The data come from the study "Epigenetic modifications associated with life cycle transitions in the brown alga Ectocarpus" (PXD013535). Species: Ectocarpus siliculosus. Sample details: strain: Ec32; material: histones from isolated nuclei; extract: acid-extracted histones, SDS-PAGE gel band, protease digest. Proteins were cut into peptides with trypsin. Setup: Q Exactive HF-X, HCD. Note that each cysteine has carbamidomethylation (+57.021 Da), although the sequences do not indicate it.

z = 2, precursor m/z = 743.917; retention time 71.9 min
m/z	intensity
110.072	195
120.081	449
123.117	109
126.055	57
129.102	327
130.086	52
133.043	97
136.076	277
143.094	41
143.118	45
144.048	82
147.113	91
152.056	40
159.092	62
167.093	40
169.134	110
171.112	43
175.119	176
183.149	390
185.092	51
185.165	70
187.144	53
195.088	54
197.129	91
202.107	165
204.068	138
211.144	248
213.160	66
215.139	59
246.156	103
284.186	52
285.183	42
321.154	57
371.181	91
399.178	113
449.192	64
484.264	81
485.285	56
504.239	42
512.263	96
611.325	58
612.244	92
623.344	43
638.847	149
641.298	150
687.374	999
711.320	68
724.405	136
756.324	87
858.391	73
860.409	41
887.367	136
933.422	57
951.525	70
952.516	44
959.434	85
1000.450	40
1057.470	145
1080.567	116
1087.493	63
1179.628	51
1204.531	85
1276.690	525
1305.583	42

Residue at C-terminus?
That is arginine (R).

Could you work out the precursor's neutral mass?
1485.819 Da; that is (m/z − 1.00728) times 2.

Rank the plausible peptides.
LPPVENITFTSIR [99%]

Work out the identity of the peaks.
- 120.081: imm. F
- 169.134: int. PV-CO
- 175.119: y1
- 183.149: a2
- 187.144: int. IT-CO
- 197.129: int. PV
- 211.144: b2
- 215.139: int. IT
- 623.344: y5
- 638.847: y11++
- 687.374: y12++
- 724.405: y6
- 951.525: y8
- 1080.567: y9
- 1179.628: y10
- 1276.690: y11

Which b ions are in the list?
b2.